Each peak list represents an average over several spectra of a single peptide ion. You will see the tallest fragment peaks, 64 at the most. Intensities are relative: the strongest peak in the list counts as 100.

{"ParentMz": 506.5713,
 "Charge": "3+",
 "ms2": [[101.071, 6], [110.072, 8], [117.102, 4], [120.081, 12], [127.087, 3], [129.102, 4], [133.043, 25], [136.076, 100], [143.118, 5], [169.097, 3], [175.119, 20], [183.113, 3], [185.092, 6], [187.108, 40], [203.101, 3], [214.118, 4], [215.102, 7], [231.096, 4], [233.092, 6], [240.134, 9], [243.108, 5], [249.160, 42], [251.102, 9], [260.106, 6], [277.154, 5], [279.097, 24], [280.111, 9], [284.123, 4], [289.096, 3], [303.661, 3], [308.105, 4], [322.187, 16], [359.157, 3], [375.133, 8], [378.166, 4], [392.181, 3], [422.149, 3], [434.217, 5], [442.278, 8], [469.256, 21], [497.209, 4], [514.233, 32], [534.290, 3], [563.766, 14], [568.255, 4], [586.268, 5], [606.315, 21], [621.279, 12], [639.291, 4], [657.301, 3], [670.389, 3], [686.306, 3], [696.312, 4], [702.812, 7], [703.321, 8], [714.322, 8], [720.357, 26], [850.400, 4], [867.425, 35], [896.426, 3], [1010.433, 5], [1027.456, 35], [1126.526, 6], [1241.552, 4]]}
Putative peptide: IYDVC(cam)FNHFFR, 0.99
Elemental formula: C72H96N18O17S; Theoretical neutral mass: 1516.6922 Da; Explained intensity: 82%; Cleavages seen: 10 of 10; Protein match: Pyruvate dehydrogenase E1 component (aceE, P0AFG8); Species: Escherichia coli
Peak identities: 175.12 -> y1 | 322.19 -> y2 | 469.26 -> y3 | 606.32 -> y4 | 303.66 -> y4++ | 720.36 -> y5 | 867.43 -> y6 | 434.22 -> y6++ | 1027.46 -> y7 | 514.23 -> y7++ | 1126.53 -> y8 | 563.77 -> y8++ | 1241.55 -> y9 | 621.28 -> y9++ | 702.81 -> y10++ | 277.15 -> b2 | 392.18 -> b3 | 850.40 -> y6-NH3 | 1010.43 -> y7-NH3 | 249.16 -> a2 | 187.11 -> int. DV-CO | 215.10 -> int. DV | 251.10 -> int. YD-CO | 260.11 -> int. VC(cam) | 279.10 -> int. YD | 280.11 -> int. C(cam)F-CO | 308.11 -> int. C(cam)F | 375.13 -> int. DVC(cam) | 378.17 -> int. YDV | 422.15 -> int. C(cam)FN | 110.07 -> H immonium | 120.08 -> F immonium | 133.04 -> C(cam) immonium | 136.08 -> Y immonium | 703.32 -> y10++ 13C

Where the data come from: organism=Escherichia coli. MS2 fragmentation method: HCD.